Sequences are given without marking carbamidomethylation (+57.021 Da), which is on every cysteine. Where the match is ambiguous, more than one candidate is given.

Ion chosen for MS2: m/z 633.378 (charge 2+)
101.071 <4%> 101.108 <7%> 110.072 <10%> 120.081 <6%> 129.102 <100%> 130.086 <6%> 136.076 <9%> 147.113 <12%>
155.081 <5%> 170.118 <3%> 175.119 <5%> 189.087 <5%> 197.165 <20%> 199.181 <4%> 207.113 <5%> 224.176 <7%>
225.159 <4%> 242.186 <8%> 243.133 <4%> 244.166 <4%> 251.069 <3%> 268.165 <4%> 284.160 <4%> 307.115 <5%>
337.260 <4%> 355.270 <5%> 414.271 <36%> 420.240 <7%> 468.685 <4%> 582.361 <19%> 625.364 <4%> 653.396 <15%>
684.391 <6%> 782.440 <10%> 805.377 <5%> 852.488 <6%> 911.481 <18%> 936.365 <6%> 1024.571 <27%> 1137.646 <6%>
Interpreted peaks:
ion	m/z
y1	147.11
y4	414.27
y6	582.36
y7	653.40
y8	782.44
y9	911.48
y10	1024.57
y11	1137.65
b2	242.19
b3	355.27
b6	684.39
b8	852.49
y1-H2O	129.10
y1-NH3	130.09
b2-H2O	224.18
b2-NH3	225.16
b3-H2O	337.26
a1	101.11
internal PG	155.08
internal IE	243.13
internal PGI	268.17
Match: KIIEEAPAPGIK
Match confidence: 99%
Close rivals: none
Modified residues: none; Molecular formula: C58H100N14O17; Theoretical neutral mass: 1264.7391 Da; From protein: Methylcrotonoyl-CoA carboxylase subunit alpha, mitochondrial (MCCC1, Q96RQ3); Location: 284-295

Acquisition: Source species: Homo sapiens. Sample details: strain: SNU175. Acquired with HCD fragmentation.